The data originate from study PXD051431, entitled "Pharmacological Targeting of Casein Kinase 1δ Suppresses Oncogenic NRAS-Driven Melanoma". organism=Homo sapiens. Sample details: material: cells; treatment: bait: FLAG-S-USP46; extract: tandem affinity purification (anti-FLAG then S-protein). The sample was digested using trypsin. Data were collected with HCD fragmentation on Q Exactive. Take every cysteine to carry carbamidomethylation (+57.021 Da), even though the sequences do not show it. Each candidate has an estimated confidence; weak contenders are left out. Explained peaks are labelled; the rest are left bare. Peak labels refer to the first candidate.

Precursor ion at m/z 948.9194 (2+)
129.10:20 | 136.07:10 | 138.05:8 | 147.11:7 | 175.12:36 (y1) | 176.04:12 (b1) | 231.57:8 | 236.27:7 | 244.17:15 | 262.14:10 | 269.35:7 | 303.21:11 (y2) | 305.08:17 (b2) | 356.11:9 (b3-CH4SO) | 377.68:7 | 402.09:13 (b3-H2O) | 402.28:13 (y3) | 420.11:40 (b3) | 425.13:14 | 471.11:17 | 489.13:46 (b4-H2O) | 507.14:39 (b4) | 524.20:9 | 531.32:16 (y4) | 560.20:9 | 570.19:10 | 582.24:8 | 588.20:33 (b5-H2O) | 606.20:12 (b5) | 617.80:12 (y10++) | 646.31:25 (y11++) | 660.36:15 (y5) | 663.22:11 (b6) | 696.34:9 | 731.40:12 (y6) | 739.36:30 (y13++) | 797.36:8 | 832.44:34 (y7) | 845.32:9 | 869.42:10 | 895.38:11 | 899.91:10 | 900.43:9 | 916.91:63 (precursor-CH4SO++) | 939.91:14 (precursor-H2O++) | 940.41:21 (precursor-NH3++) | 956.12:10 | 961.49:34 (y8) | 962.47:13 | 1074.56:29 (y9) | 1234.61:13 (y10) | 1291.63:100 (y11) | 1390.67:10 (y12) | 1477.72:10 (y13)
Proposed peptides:
#1 [+27.9949]-M[+15.9949]EDSVGCLETAEEVKR 90%
Modifications: formylation on the N-terminus and oxidation on M1; Calculated monoisotopic mass: 1895.8241 Da; Mass error: +0.1 ppm; Matched intensity: 74%; Backbone bonds with an ion: 15 of 15; Protein match: Myosin-9 (MYH9, P35579); Organism: Homo sapiens; Residues whose order the peaks leave open: none